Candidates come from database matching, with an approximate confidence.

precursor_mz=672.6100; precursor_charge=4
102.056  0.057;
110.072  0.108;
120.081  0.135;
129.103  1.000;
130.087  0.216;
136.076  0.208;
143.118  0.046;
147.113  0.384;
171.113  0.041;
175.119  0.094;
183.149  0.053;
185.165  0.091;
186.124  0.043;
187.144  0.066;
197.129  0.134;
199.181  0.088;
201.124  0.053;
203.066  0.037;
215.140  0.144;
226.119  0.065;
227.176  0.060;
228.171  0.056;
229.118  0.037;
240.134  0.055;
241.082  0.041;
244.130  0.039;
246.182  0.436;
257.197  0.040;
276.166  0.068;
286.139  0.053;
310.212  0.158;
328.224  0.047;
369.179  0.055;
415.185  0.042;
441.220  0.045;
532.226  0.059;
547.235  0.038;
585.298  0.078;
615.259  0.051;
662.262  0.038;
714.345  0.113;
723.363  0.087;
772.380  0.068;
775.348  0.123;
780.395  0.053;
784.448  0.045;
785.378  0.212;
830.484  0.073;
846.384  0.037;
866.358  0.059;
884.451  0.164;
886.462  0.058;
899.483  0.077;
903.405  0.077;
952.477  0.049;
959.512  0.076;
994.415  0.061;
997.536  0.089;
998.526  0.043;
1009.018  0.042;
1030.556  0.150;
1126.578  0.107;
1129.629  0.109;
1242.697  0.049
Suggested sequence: KKEEGVIDSSDKEIVAEAERLDVK
Estimated confidence: 90%
PTMs: none | Molecular formula: C114H195N31O43 | Mass error: +3.1 ppm | Intensity explained: 53% | Source protein: Eukaryotic translation initiation factor 5 (EIF5, P55010) | Residues: 250-273 | Neutral mass: 2686.411 Da | Order not shown by the fragments: E3-V6, S9-E13, A18-D22
Peaks accounted for: immonium E at 102.056 | b_2 2+ at 129.103 | y_1-NH3 at 130.087 | internal VA-CO at 143.118 | y_1 at 147.113 | internal VA at 171.113 | internal ID-CO at 201.124 | internal DS at 203.066 | y_2-H2O at 228.171 | internal ID at 229.118 | internal DK at 244.130 | y_2 at 246.182 | b_2 at 257.197 | internal EGV at 286.139 | internal EEGV at 415.185 | b_13-H2O 2+ at 714.345 | b_13 2+ at 723.363 | b_7 at 784.448 | y_7 at 830.484 | y_16-NH3 2+ at 886.462 | b_8 at 899.483 | y_17 2+ at 952.477 | y_8 at 959.512 | y_18 2+ at 1009.018 | y_9 at 1030.556 | y_10 at 1129.629 | y_11 at 1242.697

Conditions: In terms of species, the sample is from Homo sapiens. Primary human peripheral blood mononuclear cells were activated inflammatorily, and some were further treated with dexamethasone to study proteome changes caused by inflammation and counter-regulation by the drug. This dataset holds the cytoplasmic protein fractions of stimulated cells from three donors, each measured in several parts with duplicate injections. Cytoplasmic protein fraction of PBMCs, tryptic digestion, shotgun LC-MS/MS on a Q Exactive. Sample conditions: material: peripheral blood mononuclear cells; treatment: inflammatory stimulation; extract: cytoplasmic protein fraction; method: Q Exactive, shotgun LC-MS/MS. Protease for the digest: trypsin. Ion dissociation was performed by HCD.